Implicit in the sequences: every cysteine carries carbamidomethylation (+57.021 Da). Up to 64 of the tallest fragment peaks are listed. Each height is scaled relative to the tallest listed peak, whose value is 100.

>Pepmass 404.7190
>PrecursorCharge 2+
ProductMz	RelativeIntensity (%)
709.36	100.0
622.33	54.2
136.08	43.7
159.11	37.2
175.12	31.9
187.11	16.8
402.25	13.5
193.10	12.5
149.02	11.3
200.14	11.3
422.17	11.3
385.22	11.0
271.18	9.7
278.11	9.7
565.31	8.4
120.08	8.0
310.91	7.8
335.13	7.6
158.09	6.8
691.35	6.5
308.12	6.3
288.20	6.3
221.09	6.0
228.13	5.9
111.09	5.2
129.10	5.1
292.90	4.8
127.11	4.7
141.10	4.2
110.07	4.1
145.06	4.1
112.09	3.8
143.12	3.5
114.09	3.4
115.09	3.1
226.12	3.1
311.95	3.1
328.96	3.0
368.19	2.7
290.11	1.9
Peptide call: VSGYNIR (high, 99%)
Formula: C35H57N11O11 | Calculated monoisotopic mass: 807.4239 Da | Precursor error: -0.6 ppm | Share of listed intensity explained: 85% | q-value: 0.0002 | Order not fixed by the main ion series: none
Interpreted peaks: {"y1": 175.12, "y2": 288.20, "y3": 402.25, "y4": 565.31, "y5": 622.33, "y6": 709.36, "b2": 187.11, "y1-17": 158.09, "y2-17": 271.18, "y3-17": 385.22, "y6-18": 691.35, "b3-18": 226.12, "a2": 159.11, "int(SG)": 145.06, "int(GY-28)": 193.10, "int(NI-28)": 200.14, "int(GY)": 221.09, "int(NI)": 228.13, "int(YN)": 278.11, "int(SGY-18)": 290.11, "int(SGY)": 308.12, "int(GYN)": 335.13, "int(SGYN)": 422.17, "Imm-R-17": 112.09, "Imm-Y": 136.08}

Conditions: The sample material stems from Rattus norvegicus. Conditions of this sample: method: nanoLC-MS/MS, data-dependent acquisition, label-free. Digestion was done with trypsin.